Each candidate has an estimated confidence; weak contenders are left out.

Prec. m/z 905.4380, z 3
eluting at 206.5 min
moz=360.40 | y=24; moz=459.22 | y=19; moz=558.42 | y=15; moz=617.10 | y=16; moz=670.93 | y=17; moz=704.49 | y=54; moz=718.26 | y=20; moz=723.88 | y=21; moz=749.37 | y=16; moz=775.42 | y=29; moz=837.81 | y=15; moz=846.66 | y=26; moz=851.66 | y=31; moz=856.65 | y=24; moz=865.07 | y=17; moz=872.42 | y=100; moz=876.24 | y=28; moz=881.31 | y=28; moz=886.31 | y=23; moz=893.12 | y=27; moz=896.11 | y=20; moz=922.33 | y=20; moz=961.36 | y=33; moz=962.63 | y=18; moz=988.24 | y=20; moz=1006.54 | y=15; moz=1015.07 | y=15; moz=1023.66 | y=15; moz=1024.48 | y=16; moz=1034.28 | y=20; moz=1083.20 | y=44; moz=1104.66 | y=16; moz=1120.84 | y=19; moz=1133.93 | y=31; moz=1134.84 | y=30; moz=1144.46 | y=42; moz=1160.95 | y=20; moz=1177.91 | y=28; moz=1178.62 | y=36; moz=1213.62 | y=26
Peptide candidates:
1. [TMT6plex]-GALGS[Phospho]PVAAAGAAMQETFGC[Carbamidomethyl]VVANR (good)
PTMs: a TMT 6/10/11-plex tag on the N-terminus, phosphorylation on S5 and carbamidomethylation on C20; Elemental formula: C109[13C]4H186N32[15N]O38PS2; Theoretical neutral mass: 2713.2920 Da; Precursor mass error: +0.1 ppm; Share of listed intensity explained: 33%; Bond coverage: 10 of 24; Source protein: Intracellular hyaluronan-binding protein 4 (Habp4, Q9JKS5)
Identified fragments: y4 459.22 | y5 558.42 | b12^2 617.10 | y6 718.26 | y7 775.42 | b16^2 846.66 | p-H3PO4^3 872.42 | y8 922.33 | b10-H3PO4 or y9-NH3 1006.54 | y9 1023.66 | b10 1104.66 | b22^2 1177.91 | b23^2 1213.62

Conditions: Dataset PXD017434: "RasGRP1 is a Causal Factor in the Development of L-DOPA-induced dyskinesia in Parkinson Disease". Sample species: Mus musculus. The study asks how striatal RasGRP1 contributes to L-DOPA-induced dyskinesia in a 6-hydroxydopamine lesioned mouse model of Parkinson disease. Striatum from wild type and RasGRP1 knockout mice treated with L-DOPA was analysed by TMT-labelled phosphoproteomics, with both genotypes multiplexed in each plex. Conditions of this sample: material: striatum; treatment: L-DOPA; extract: phosphopeptide enrichment (Fe-NTA). The proteins underwent trypsin digestion. Spectra were recorded on Orbitrap Fusion using CID fragmentation. MS2 resolution: low (0.5 m/z tolerance).